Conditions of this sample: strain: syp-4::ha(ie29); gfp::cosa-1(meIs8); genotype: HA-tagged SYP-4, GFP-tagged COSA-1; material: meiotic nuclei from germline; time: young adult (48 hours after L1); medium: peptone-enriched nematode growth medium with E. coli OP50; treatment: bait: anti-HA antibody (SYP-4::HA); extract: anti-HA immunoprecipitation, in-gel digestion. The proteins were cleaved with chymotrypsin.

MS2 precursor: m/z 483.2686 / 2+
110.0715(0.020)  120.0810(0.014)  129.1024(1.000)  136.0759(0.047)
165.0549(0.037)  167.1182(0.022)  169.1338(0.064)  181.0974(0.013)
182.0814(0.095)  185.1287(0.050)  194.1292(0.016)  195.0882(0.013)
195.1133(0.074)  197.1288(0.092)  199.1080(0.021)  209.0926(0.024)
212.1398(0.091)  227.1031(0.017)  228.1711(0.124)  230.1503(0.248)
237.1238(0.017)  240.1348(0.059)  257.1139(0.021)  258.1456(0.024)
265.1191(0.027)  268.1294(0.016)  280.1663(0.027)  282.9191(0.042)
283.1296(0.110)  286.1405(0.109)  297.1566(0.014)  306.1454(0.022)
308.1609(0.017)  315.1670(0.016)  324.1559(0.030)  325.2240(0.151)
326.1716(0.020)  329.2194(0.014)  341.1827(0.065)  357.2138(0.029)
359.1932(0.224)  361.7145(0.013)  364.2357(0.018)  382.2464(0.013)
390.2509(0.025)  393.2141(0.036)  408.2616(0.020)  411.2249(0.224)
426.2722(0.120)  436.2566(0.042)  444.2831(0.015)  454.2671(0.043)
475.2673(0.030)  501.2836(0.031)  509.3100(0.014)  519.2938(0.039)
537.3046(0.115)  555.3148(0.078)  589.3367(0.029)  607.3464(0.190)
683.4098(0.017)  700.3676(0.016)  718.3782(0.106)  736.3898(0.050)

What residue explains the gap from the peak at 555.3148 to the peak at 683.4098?
A gap of 128.0950 fits lysine (K), residue mass 128.0950.

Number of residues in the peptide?
The peptide has 8 residues.

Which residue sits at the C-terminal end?
It is tyrosine (Y).

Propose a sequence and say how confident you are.
* TKEPVKTY - confident

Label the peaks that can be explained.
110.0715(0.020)[unknown]  120.0810(0.014)[unknown]  129.1024(1.000)[unknown]  136.0759(0.047)[imm. Y]
165.0549(0.037)[unknown]  167.1182(0.022)[unknown]  169.1338(0.064)[unknown]  181.0974(0.013)[unknown]
182.0814(0.095)[y1]  185.1287(0.050)[unknown]  194.1292(0.016)[unknown]  195.0882(0.013)[unknown]
195.1133(0.074)[unknown]  197.1288(0.092)[unknown]  199.1080(0.021)[unknown]  209.0926(0.024)[unknown]
212.1398(0.091)[b2-H2O]  227.1031(0.017)[unknown]  228.1711(0.124)[unknown]  230.1503(0.248)[b2]
237.1238(0.017)[unknown]  240.1348(0.059)[unknown]  257.1139(0.021)[unknown]  258.1456(0.024)[unknown]
265.1191(0.027)[y2-H2O]  268.1294(0.016)[unknown]  280.1663(0.027)[unknown]  282.9191(0.042)[unknown]
283.1296(0.110)[y2]  286.1405(0.109)[unknown]  297.1566(0.014)[unknown]  306.1454(0.022)[unknown]
308.1609(0.017)[int EPV-H2O]  315.1670(0.016)[unknown]  324.1559(0.030)[unknown]  325.2240(0.151)[int PVK]
326.1716(0.020)[int EPV]  329.2194(0.014)[int VKT]  341.1827(0.065)[b3-H2O]  357.2138(0.029)[unknown]
359.1932(0.224)[b3]  361.7145(0.013)[unknown]  364.2357(0.018)[unknown]  382.2464(0.013)[unknown]
390.2509(0.025)[unknown]  393.2141(0.036)[y3-H2O]  408.2616(0.020)[unknown]  411.2249(0.224)[y3]
426.2722(0.120)[int PVKT]  436.2566(0.042)[unknown]  444.2831(0.015)[unknown]  454.2671(0.043)[int KEPV]
475.2673(0.030)[unknown]  501.2836(0.031)[unknown]  509.3100(0.014)[unknown]  519.2938(0.039)[unknown]
537.3046(0.115)[b5-H2O]  555.3148(0.078)[b5]  589.3367(0.029)[y5-H2O]  607.3464(0.190)[y5]
683.4098(0.017)[b6]  700.3676(0.016)[unknown]  718.3782(0.106)[y6-H2O]  736.3898(0.050)[y6]

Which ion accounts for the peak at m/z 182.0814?
Identity of m/z 182.0814: y1 - the last residue (Y), charge 1+.

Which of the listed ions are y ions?
y1, y2, y3, y5 and y6.